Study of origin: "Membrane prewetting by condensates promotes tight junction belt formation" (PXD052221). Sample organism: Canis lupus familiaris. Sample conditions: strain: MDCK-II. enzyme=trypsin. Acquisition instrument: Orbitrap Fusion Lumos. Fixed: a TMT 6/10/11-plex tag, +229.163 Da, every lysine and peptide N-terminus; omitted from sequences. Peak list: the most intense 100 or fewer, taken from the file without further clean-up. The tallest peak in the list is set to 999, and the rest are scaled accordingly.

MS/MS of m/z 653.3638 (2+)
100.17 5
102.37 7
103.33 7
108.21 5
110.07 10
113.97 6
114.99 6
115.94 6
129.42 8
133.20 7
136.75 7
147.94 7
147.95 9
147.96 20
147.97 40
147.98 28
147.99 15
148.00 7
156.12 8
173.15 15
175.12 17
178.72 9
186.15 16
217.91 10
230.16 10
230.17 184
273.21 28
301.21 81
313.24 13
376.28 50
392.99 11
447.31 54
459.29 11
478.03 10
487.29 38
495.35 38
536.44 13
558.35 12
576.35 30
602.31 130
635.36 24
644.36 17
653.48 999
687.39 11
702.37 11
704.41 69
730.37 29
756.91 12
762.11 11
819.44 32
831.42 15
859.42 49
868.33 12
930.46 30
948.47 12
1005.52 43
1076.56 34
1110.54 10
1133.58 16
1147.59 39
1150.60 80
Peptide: AWDQEAK (confidence 99%)
Molecular formula: C53[13C]8H94N12[15N]2O17; From protein: Aldehyde dehydrogenase 16 family member A1 (ALDH16A1, A0A8C0LVR1); Protein positions: 835-841; Species: Canis lupus; Observed mass: 1304.713 Da; Stretches of unproven order: none
Annotated peaks:
376.28	y1
447.31	y2
576.35	y3
704.41	y4
819.44	y5
1005.52	y6
301.21	b1
487.29	b2
602.31	b3
730.37	b4
859.42	b5
930.46	b6
558.35	y3-H2O
687.39	y4-NH3
273.21	a1
459.29	a2
831.42	a5
644.36	precursor-H2O^2
230.17	intact tag